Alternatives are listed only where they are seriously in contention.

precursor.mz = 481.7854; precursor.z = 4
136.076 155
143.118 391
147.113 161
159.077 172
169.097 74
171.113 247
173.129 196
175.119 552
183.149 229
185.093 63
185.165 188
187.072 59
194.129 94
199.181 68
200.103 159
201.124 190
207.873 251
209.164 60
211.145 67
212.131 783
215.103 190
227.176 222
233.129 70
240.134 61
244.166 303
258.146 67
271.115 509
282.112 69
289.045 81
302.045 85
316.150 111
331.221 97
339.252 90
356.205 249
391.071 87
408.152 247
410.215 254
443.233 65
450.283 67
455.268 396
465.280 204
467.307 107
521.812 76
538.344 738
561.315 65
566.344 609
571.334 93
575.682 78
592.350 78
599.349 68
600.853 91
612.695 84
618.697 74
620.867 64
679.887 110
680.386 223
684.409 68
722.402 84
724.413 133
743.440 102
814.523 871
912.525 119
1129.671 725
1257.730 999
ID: AQRPITGASLDLIKERR (99%)
Calculated monoisotopic mass: 1923.1014 Da; Cleavages seen: 10 of 16; Neutral mass: 1923.112 Da
Fragment matches:
175.119: y1
331.221: y2
814.523: y6
465.280: y7(2+)
1129.671: y9
600.853: y10(2+)
1257.730: y11
679.887: y12(2+)
575.682: y15(3+)
200.103: b2
356.205: b3
566.344: b5
724.413: b7
443.233: y3-NH3
571.334: y4-NH3
684.409: y5-NH3
912.525: y7-NH3
592.350: y10-NH3(2+)
538.344: a5
159.077: int. TG
173.129: int. SL-CO
183.149: int. PI-CO
199.181: int. LI-CO
201.124: int. SL
211.145: int. PI
227.176: int. LI
240.134: int. KE-H2O
258.146: int. KE
316.150: int. SLD

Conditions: The sample was prepared from Saccharomyces cerevisiae. Recorded for this sample: strain: S288C (BY4741); material: cells; extract: anti-MYC immunoprecipitate. Digested with trypsin. Instrument for these spectra: Q Exactive HF.